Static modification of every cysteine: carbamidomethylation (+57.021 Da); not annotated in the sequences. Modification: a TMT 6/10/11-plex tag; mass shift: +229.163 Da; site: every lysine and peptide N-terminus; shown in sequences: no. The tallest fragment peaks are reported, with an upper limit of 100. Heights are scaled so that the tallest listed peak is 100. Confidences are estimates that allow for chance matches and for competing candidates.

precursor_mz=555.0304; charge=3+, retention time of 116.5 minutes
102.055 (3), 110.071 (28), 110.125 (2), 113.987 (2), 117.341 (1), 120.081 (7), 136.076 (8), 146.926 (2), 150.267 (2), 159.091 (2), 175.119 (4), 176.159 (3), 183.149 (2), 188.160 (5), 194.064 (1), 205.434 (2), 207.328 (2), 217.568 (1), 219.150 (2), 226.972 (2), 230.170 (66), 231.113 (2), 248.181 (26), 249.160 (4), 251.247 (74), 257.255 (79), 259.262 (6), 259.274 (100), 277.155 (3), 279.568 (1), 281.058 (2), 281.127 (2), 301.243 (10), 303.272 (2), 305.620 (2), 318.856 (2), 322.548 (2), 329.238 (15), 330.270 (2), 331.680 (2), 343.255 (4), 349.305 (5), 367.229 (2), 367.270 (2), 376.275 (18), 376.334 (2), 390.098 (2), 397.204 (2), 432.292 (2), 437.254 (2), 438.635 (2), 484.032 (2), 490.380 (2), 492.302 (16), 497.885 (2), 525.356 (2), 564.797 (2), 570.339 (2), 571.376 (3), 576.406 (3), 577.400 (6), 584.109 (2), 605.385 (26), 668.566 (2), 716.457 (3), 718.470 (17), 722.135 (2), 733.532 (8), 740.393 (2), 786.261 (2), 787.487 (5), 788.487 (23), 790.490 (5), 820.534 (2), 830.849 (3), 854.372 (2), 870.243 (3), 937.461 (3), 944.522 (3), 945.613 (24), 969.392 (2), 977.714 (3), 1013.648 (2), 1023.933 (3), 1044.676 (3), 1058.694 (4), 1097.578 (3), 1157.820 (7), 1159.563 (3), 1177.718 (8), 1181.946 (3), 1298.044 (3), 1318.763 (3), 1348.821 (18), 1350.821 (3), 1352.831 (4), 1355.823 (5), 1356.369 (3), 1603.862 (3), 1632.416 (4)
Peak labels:
  376.275 y1 +K
  733.532 y2 +K
  367.270 y2(2+)
  945.613 y4 +PD
  1058.694 y5 +L
  329.238 b1 +V
  492.302 b2 +Y
  605.385 b3 +L
  718.470 b4 +L
  301.243 a1
  136.076 immonium Y
  230.170 tag ion
Peptide matches:
  VYLLPDKK	0.99
Precursor error: +0.3 ppm
Bond coverage: 6 of 7
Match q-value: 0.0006
Taxon: Mytilus galloprovincialis
Precursor neutral mass: 1662.069 Da

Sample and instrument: The specimen is from Mytilus galloprovincialis. Experimental condition: run type: fraction series; material: gills; mixed conditions: control, solvent control (acetone) and TDCPP 10 µg/L at 7 and 28 days; extract: high pH reversed-phase peptide fraction; fraction: fraction 7. Peptides were produced with trypsin as the protease. Instrument of acquisition: LTQ Orbitrap Elite.